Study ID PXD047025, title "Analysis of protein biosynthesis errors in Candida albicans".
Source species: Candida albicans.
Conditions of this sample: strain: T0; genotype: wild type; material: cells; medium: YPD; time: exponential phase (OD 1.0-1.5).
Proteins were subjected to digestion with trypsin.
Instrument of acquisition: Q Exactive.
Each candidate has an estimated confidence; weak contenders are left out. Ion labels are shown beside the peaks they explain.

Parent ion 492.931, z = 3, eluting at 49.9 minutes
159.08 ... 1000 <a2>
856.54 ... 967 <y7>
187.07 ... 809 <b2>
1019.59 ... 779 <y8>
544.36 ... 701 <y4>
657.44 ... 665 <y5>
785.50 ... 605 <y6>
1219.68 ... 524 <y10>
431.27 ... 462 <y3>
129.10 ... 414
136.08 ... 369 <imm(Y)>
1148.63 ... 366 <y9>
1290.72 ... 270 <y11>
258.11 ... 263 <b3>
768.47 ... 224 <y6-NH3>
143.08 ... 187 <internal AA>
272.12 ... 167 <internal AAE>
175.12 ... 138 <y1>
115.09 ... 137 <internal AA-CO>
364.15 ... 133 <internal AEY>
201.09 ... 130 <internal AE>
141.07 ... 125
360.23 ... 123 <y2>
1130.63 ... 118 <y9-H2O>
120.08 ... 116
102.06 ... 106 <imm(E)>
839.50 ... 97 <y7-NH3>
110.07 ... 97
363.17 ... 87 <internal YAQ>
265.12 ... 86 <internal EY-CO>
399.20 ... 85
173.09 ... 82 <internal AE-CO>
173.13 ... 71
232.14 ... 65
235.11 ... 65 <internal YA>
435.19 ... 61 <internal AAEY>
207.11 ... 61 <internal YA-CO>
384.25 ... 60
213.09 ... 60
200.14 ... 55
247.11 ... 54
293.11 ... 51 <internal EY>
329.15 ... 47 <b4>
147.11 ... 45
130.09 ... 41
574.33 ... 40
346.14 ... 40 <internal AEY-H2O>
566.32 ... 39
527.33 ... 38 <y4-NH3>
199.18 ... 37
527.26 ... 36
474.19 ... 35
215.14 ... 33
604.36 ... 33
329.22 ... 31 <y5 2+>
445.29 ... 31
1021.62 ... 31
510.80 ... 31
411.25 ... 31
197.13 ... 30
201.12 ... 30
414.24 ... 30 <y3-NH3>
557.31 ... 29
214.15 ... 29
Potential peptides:
1) DAAAEYAQLLAK(cam)R 75%
2) something else 25%
Neutral mass: 1475.771 Da